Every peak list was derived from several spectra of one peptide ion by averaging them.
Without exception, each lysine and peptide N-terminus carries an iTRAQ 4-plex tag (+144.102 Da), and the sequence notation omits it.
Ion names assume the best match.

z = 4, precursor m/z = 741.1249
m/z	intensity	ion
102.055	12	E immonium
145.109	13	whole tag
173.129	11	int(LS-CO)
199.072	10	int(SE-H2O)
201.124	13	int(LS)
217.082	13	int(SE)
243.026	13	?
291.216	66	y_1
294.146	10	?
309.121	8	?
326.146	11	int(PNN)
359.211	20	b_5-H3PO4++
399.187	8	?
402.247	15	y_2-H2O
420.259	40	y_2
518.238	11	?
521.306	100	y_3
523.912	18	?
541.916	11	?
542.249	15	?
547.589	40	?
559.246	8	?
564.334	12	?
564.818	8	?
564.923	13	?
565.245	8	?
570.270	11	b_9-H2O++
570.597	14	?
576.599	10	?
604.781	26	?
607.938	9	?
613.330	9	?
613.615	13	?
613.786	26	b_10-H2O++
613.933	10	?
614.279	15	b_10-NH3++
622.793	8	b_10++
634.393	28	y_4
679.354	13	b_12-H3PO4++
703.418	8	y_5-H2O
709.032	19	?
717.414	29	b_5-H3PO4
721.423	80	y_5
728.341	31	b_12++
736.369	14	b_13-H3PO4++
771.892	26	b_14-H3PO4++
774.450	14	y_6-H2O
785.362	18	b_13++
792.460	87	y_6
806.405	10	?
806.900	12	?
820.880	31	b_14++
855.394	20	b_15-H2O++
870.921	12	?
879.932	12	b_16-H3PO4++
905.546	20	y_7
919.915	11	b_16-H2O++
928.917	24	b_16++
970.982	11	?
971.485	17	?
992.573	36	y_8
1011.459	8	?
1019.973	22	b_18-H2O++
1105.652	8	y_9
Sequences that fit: {"SSKGS(ph)PTGSSPNNASELSLASLTEK": "80%", "S(ph)SKGSPTGSSPNNASELSLASLTEK": "5%"}
The peaks do not settle the modification site.
From protein: Cytospin-B (Specc1, Q5SXY1)
Position in protein: 351-375
Taxon: Mus musculus

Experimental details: Sampled organism(s): Mus musculus. Precursors were fragmented using HCD.